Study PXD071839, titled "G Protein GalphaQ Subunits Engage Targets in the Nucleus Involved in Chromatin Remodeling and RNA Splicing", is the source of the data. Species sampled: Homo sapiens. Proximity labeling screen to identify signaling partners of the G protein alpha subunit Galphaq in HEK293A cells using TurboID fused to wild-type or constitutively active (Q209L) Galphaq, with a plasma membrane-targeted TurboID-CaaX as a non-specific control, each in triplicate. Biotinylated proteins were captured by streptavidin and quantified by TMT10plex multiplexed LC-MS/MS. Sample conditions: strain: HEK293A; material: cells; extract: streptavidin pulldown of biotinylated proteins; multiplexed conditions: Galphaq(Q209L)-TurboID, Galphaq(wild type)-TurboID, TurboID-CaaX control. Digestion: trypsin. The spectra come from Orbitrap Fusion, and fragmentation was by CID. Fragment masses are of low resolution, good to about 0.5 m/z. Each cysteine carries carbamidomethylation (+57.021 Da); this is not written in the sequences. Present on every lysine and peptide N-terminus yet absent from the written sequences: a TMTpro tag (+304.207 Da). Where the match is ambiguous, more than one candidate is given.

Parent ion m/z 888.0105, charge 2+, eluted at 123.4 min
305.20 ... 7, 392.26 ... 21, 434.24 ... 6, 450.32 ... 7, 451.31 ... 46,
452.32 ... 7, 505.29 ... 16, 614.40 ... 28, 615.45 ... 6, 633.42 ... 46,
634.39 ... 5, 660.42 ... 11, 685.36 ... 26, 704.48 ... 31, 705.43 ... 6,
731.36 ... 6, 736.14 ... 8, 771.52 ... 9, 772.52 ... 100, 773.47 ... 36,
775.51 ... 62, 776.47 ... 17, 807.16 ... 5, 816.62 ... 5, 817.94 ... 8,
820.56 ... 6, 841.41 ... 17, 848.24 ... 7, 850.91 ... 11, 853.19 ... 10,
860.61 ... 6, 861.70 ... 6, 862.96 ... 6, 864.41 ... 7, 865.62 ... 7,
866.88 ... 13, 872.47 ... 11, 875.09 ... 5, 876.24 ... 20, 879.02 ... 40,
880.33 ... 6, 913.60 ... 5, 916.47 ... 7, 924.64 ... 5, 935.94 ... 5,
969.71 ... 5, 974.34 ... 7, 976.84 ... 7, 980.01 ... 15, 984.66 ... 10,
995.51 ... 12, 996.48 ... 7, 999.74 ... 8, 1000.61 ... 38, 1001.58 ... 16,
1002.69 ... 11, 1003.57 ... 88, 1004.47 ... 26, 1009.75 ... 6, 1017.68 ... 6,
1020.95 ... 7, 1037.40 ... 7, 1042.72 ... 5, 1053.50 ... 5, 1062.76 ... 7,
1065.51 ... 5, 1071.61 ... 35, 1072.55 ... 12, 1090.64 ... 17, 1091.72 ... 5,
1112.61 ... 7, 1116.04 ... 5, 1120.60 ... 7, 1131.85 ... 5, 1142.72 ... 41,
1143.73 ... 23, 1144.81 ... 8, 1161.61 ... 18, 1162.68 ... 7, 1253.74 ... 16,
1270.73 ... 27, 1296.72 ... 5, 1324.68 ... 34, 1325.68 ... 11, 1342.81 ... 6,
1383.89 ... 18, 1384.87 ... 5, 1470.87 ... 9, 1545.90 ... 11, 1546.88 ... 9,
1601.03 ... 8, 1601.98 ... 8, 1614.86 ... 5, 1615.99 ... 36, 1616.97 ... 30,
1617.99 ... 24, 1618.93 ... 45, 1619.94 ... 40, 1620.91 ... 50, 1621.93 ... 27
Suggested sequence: SIQAALDSAYK (near certain)
Modified residues: only the fixed ones
Theoretical neutral mass: 1774.0122 Da
Precursor mass error: -3.2 ppm
Matched intensity: 58%
From protein: TATA element modulatory factor (TMF1, P82094)
Position in protein: 655-665
Taxon: Homo sapiens
Measured neutral mass: 1774.006 Da
Order not fixed by the main ion series: L6-D7
Labelled peaks: b_1 = 392.26 | y_1-NH3 = 434.24 | y_1 = 451.31 | y_1 iso1 = 452.32 | b_2 = 505.29 | y_2 = 614.40 | b_3 = 633.42 | b_3 iso1 = 634.39 | y_3 = 685.36 | b_4 = 704.48 | b_4 iso1 = 705.43 | y_4 = 772.52 | y_4 iso1 = 773.47 | b_5 = 775.51 | b_5 iso1 = 776.47 | a_6 = 860.61 | prec-H2O++ = 879.02 | y_6 = 1000.61 | y_6 iso1 = 1001.58 | b_7 = 1003.57 | b_7 iso1 = 1004.47 | y_7 = 1071.61 | y_7 iso1 = 1072.55 | b_8 = 1090.64 | b_8 iso1 = 1091.72 | y_8 = 1142.72 | y_8 iso1 = 1143.73 | b_9 = 1161.61 | b_9 iso1 = 1162.68 | y_9-NH3 = 1253.74 | y_9 = 1270.73 | a_10 = 1296.72 | b_10 = 1324.68 | b_10 iso1 = 1325.68 | y_10 = 1383.89 | y_10 iso1 = 1384.87